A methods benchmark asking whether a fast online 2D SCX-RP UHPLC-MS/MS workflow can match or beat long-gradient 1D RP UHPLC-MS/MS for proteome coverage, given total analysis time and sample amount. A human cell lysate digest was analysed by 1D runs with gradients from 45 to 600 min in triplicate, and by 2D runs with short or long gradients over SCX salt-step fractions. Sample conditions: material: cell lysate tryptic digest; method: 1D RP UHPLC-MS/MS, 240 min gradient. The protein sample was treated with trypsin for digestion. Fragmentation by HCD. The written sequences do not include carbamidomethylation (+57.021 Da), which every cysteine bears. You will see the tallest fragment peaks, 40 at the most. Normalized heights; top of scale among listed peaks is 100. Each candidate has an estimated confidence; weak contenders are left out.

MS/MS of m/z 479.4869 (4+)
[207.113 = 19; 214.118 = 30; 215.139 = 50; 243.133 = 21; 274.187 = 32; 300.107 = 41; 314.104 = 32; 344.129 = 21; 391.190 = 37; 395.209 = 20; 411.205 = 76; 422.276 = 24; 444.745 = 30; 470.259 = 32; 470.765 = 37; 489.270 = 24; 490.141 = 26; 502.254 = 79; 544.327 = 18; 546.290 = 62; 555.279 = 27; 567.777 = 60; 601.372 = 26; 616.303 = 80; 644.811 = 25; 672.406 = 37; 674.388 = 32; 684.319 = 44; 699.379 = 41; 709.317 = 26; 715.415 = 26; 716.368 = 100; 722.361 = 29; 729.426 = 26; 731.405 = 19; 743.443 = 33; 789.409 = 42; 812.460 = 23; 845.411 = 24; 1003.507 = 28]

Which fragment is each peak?
489.270 y5, 546.290 y6 +G, 674.388 y7 +K, 789.409 y8 +D, 395.209 y8++, 444.745 y9++ +V, 1003.507 y10 +D, 502.254 y10++, 567.777 y11++ +M, 616.303 y12++ +P, 411.205 y12+++, 555.279 b5, 684.319 b6 +E, 391.190 b7++ +P, 344.129 internal PMD

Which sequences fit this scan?
PKVDDEPMDVDKGPGSTK (confident, 99%)

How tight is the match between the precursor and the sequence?
Against the calculated m/z of 479.4833, the error is +7.5 ppm.